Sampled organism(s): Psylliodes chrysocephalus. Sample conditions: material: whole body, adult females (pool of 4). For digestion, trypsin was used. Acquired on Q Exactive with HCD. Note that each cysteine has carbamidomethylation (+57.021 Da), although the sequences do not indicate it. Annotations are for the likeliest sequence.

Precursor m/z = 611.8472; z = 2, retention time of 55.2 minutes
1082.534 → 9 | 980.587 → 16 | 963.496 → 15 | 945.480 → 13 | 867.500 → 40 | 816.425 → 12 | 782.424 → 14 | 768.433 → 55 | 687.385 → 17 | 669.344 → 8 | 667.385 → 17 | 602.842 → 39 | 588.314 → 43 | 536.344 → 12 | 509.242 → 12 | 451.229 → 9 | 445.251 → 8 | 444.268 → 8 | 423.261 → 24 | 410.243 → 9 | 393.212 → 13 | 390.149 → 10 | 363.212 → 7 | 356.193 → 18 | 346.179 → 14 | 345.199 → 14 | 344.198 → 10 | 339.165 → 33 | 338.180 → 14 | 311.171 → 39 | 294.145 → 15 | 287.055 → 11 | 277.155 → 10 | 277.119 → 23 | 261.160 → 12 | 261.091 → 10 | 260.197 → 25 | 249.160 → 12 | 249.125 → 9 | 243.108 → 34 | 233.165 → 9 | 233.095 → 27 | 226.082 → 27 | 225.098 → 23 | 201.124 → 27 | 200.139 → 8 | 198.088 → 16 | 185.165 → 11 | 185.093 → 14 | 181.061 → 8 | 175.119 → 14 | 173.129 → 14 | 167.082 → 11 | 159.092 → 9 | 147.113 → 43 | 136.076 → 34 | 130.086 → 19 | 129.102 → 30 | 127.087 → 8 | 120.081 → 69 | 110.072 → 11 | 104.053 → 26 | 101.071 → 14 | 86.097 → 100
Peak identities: y1 147.11, y2 260.20, y3 423.26, y4 536.34, y5 667.39, y6 768.43, y7 867.50, y8 980.59, b2 243.11, b3 356.19, b8 963.50, y1-H2O 129.10, y1-NH3 130.09, b2-H2O 225.10, b2-NH3 226.08, b3-H2O 338.18, b3-NH3 339.17, b6-H2O 669.34, b7-H2O 782.42, b8-H2O 945.48, a1 101.07, p-H2O++ 602.84, VT-CO internal 173.13, VT internal 201.12, TM internal 233.10, LY-CO internal 249.16, LY internal 277.16, TML internal 346.18, IVTM internal 445.25, TMLY internal 509.24, immonium L/I 86.10, immonium M 104.05, immonium Y 136.08
Candidate sequences:
1) QNIVTMLYIK: near certain, 99%
Share of listed intensity explained: 64%
Cleavages seen: 8 of 9
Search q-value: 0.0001
Neutral mass: 1221.680 Da
Residues whose order the peaks leave open: Q1-N2